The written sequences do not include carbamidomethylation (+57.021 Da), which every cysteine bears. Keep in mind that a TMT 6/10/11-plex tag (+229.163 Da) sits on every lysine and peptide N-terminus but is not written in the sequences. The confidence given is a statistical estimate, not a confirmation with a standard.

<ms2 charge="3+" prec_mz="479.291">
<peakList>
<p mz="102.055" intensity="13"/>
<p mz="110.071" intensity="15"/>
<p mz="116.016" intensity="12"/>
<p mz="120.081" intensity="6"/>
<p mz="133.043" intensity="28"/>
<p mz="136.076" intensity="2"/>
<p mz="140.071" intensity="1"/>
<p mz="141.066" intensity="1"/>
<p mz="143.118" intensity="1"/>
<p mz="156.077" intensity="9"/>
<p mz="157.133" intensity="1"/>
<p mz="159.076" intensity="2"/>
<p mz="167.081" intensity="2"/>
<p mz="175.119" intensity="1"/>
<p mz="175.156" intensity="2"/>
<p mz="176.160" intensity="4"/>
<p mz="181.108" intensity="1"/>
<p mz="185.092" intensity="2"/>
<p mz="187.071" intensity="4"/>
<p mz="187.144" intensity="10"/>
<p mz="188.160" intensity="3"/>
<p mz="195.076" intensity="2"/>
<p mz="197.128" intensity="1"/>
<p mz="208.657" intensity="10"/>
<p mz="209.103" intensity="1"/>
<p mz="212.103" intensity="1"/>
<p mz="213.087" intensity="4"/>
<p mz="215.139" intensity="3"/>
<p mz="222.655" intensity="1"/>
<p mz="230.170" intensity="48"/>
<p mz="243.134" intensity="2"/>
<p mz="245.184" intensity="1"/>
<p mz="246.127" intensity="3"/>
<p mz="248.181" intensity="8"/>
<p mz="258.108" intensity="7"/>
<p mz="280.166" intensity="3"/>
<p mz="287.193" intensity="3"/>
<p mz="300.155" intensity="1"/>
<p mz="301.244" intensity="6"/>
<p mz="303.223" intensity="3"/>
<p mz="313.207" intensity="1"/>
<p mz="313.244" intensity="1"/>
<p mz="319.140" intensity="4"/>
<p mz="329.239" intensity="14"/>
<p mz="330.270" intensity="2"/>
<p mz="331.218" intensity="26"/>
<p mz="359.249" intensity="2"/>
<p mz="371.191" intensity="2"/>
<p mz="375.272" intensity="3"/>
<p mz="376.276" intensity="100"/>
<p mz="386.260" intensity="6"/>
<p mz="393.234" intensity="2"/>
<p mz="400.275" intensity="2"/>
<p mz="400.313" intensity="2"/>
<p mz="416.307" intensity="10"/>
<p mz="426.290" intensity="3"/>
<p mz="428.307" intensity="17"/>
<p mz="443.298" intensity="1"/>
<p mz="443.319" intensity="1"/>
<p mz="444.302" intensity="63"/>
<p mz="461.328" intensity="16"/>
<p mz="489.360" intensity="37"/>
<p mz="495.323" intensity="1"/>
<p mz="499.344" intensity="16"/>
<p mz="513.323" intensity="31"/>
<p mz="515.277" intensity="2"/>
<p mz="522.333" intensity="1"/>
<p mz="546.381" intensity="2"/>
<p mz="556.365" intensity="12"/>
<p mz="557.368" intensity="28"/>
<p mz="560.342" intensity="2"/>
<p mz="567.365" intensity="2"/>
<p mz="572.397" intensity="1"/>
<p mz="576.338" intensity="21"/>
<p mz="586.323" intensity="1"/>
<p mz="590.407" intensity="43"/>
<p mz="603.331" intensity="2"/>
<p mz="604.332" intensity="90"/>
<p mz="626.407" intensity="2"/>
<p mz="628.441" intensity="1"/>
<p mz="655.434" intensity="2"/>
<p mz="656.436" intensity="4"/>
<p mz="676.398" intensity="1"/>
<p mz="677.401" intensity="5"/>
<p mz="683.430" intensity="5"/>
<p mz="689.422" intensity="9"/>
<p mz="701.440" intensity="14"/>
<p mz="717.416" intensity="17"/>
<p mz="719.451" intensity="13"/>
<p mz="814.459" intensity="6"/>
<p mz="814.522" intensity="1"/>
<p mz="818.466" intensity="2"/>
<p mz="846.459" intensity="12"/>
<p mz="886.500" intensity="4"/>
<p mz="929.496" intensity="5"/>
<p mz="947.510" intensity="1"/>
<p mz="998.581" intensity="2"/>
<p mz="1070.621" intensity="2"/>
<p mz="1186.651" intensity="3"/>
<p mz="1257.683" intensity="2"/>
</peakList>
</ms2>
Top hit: TICIETIK
Confidence: 99%
Molecular formula: C58[13C]8H116N12[15N]2O18S
Share of listed intensity explained: 64%
Cleavages seen: 7 of 7
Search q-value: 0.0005
From protein: Fibrillin-1 (FBN1, P35555)
Location: 843-850
Matched peaks:
Imm-E: 102.055
Imm-C(cam): 133.043
internal-TI-CO: 187.144
internal-TI-H2O: 197.128
internal-TI: 215.139
cleaved tag: 230.170
internal-IE: 243.134
y2++: 245.184
y3-NH3++: 287.193
a1: 303.223
b1: 331.218
y1-NH3: 359.249
y1: 376.276
a2: 416.307
b2-H2O: 426.290
b2: 444.302
y2: 489.360
y3-H2O: 572.397
a3: 576.338
b3-H2O: 586.323
y3: 590.407
b3: 604.332
a4: 689.422
y4-H2O: 701.440
b4: 717.416
y4: 719.451
y5-H2O: 814.522
a5: 818.466
b5: 846.459
b6-H2O: 929.496
b6: 947.510

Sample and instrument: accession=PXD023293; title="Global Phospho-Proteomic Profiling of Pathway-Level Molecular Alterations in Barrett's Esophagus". The sample derives from Homo sapiens. Proteolysis was carried out with trypsin. The peptides were measured on Q Exactive HF-X. The peak lists were processed by MaxQuant, which moves fragments of known charge to their 1+ m/z.